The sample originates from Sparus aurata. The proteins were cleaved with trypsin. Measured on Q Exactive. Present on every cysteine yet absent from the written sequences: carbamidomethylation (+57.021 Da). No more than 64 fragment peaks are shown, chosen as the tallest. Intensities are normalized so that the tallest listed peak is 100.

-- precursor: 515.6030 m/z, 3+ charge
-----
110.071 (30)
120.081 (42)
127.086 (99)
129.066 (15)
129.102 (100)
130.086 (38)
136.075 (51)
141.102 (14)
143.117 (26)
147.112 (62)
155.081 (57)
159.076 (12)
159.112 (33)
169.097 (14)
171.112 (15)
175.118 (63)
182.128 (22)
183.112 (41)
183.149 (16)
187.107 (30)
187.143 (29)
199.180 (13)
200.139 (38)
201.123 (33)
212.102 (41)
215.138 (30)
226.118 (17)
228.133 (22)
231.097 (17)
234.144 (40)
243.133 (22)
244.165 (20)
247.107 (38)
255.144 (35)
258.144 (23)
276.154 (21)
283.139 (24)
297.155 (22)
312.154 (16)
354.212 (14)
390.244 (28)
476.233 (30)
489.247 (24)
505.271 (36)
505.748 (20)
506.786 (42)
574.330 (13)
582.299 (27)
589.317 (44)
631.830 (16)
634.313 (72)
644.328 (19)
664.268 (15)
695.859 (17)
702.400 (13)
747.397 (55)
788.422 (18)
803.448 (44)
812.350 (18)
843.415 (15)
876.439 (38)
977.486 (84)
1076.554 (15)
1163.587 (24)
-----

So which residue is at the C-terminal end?
Arginine, symbol R.

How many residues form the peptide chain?
Its length is 15 residues.

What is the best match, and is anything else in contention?
GPGAVSVTELEDSKR
Estimated confidence: 99%

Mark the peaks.
y1 at 175.118; y3 at 390.244; y4 at 505.271; y5 at 634.313; y6 at 747.397; y7 at 876.439; y8 at 977.486; y8^2 at 489.247; y9 at 1076.554; y10 at 1163.587; y10^2 at 582.299; y11^2 at 631.830; y13^2 at 695.859; b2 at 155.081; b3 at 212.102; b4 at 283.139; a2 at 127.086; a4 at 255.144; PGA internal at 226.118; GAV internal at 228.133; AVS internal at 258.144

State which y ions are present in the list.
y1, y3, y4, y5, y6, y7, y8, y9, y10, y11 and y13.